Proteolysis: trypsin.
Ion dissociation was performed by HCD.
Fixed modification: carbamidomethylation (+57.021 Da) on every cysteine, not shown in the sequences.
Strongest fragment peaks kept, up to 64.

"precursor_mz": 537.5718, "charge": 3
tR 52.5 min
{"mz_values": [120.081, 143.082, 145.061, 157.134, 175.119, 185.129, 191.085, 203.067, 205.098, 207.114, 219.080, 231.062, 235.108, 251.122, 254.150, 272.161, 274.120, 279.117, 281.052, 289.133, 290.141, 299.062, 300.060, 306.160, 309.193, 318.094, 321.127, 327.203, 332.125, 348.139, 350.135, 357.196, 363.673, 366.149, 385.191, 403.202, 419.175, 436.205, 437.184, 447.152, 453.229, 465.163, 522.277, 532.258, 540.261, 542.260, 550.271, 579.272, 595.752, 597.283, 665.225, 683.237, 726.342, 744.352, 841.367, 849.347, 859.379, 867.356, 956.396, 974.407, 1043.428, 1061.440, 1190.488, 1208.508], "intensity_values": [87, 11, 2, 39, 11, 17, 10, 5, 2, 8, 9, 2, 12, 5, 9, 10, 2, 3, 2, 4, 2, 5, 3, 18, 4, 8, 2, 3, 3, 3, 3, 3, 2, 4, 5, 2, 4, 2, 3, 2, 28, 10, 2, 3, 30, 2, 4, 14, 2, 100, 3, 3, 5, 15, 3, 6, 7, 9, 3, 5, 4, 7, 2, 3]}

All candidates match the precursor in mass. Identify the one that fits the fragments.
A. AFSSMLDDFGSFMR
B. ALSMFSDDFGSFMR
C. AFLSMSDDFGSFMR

B. In terms of matched b and y ions, the counts are 9 for A, 15 for B and 11 for C.

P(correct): 0.99
Fragment matches: imm F = 120.081, internal GS = 145.061, a_2 = 157.134, y_1 = 175.119, b_2 = 185.129, internal SM-28 = 191.085, internal SD = 203.067, internal FG = 205.098, internal FS-28 = 207.114, internal SM = 219.080, internal DD = 231.062, internal FS = 235.108, internal MF-28 = 251.122, b_3-18 = 254.150, b_3 = 272.161, internal MF = 279.117, y_2-17 = 289.133, y_5-18^2 = 290.141, y_2 = 306.160, internal SDD = 318.094, internal FSD-18 = 332.125, internal SMF-18 = 348.139, internal FSD = 350.135, y_6-18^2 = 363.673, internal SMF = 366.149, b_4-18 = 385.191, b_4 = 403.202, y_3-17 = 436.205, y_3 = 453.229, internal FSDD = 465.163, a_5 = 522.277, b_5-18 = 532.258, y_4 = 540.261, b_5 = 550.271, y_5-18 = 579.272, y_10-18^2 = 595.752, y_5 = 597.283, y_6-18 = 726.342, y_6 = 744.352, y_7-18 = 841.367, b_8-18 = 849.347, y_7 = 859.379, b_8 = 867.356, y_8-18 = 956.396, y_8 = 974.407, y_9-18 = 1043.428, y_9 = 1061.440, y_10-18 = 1190.488, y_10 = 1208.508